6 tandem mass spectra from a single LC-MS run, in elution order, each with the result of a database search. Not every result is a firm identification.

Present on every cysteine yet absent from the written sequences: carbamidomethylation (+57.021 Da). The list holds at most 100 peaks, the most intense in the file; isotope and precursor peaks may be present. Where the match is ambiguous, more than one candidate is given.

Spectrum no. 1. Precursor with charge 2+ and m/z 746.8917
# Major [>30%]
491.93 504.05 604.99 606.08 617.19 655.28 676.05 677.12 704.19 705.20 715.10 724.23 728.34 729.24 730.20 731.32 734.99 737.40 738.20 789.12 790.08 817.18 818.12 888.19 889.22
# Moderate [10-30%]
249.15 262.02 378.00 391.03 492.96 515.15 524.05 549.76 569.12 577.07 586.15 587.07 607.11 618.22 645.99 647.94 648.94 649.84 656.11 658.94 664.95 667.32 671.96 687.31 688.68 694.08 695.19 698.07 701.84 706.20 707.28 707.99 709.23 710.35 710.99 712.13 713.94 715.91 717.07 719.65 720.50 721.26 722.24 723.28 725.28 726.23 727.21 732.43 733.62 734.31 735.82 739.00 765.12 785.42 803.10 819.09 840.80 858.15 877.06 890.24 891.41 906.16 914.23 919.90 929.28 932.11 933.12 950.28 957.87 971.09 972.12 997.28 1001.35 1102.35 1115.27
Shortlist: no peptide assigned

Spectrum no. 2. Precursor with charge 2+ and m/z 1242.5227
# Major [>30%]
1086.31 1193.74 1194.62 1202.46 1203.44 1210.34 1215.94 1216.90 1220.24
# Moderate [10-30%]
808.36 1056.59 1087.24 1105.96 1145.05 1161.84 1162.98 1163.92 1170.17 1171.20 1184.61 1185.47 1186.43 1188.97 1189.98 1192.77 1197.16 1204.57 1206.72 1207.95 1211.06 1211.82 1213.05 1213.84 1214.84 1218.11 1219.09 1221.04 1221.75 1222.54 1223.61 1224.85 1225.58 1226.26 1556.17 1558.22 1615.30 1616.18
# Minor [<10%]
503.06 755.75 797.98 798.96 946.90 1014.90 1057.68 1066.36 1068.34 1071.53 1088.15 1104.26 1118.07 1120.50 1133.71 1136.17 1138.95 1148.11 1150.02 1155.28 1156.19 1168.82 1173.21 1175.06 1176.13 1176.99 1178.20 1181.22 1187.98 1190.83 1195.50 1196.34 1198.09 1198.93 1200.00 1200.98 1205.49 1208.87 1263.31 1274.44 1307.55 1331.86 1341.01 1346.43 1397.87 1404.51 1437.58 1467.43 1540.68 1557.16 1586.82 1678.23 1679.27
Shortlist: unknown

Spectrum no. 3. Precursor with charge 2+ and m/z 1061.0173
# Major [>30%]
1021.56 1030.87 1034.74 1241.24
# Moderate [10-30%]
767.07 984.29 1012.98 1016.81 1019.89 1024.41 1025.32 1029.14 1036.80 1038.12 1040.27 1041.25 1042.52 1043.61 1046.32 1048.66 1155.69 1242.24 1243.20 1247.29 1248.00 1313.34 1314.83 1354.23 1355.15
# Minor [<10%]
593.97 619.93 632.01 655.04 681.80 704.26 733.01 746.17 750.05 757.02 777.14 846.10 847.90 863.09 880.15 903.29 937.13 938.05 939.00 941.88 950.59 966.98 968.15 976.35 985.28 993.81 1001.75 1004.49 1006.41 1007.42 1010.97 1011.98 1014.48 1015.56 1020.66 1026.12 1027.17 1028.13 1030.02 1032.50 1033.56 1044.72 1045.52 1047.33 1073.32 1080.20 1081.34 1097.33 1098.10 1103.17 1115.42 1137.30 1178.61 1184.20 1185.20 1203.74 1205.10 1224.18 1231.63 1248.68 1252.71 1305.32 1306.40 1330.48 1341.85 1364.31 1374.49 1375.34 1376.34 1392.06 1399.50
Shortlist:
1. YFDNNLIGSINLYQTM[+15.9949]AK: long shot, 25%
Interpreted peaks: 1241.24 -> y11, 1242.24 -> y11 13C, 984.29 -> y8, 767.07 -> b6, 1024.41 -> b9, 757.02 -> y6, 1097.33 -> y9, 1006.41 -> b9-H2O, 985.28 -> y8 13C, 863.09 -> b7-NH3, 750.05 -> b6-NH3, 880.15 -> b7, 593.97 -> y5, 1137.30 -> b10, 937.13 -> b8

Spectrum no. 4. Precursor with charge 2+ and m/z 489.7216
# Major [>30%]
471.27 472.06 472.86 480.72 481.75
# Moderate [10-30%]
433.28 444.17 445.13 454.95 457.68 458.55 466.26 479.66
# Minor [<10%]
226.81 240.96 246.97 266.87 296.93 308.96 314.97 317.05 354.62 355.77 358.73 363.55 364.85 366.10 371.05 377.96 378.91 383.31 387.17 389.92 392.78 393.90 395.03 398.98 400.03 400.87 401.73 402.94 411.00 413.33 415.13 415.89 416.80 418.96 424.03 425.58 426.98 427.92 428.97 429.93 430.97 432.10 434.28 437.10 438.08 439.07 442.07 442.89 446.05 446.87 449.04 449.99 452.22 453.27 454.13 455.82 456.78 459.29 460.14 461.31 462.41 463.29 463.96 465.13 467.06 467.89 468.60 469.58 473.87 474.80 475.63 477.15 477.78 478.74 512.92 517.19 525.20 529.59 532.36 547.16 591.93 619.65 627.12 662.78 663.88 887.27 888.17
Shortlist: unidentified

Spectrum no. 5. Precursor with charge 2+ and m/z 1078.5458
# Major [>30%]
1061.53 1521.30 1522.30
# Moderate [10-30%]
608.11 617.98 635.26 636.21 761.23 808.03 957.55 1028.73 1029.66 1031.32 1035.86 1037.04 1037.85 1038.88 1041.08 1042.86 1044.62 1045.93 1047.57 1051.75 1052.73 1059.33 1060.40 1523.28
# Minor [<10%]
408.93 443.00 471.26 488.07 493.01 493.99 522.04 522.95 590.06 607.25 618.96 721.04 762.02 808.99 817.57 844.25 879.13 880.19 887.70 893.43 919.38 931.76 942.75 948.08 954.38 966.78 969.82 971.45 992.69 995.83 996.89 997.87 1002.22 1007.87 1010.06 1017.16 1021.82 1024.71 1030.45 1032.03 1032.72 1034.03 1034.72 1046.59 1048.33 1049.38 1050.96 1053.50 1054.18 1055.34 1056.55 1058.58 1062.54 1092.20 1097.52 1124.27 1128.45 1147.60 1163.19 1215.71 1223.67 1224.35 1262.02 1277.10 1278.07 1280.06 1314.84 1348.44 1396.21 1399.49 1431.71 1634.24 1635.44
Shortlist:
1. FFNLLPGEM[+15.9949]VLASLDGFNR: very likely, 85%
Interpreted peaks: 1521.30 -> y14, 1522.30 -> y14 13C, 635.26 -> b5, 761.23 -> a7 or y14++, 808.03 -> y7, 617.98 -> b5-NH3, 636.21 -> b5 13C, 608.11 -> y5, 879.13 -> y8, 1348.44 -> b12, 493.99 -> a4, 493.01 -> y4, 721.04 -> y6, 808.99 -> y7 13C, 522.04 -> b4, 408.93 -> b3, 880.19 -> y8 13C, 607.25 -> a5, 618.96 -> b5-NH3 13C, 590.06 -> y5-H2O

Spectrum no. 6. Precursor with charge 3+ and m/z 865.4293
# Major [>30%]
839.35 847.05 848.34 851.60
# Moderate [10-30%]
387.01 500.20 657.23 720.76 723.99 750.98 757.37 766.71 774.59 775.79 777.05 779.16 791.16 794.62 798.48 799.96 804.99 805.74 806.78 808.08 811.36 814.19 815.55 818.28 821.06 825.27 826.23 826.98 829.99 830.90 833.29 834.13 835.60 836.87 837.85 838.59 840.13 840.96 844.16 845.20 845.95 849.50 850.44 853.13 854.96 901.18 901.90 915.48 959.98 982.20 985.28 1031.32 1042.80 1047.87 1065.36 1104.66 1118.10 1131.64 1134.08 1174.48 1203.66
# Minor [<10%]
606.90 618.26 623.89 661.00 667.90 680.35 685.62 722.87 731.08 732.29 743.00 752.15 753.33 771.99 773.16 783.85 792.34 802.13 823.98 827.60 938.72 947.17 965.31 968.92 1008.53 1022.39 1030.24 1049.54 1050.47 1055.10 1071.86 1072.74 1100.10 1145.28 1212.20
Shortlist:
1. VFSPEAGAAAVIVFFGANDACLPDR: very likely, 85%
Interpreted peaks: 847.05 -> y15++, 387.01 -> y3, 845.95 -> y7, 829.99 -> b9, 982.20 -> y19++ or b11-H2O, 1174.48 -> y23++, 901.18 -> b10, 959.98 -> y8, 1047.87 -> b21++, 1031.32 -> y9, 830.90 -> b9 13C, 680.35 -> b14++, 606.90 -> b13++, 731.08 -> y6, 802.13 -> a9

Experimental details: Proteins were proteolysed with trypsin. Fragmented by CID. MS2 resolution: low (0.5 m/z tolerance).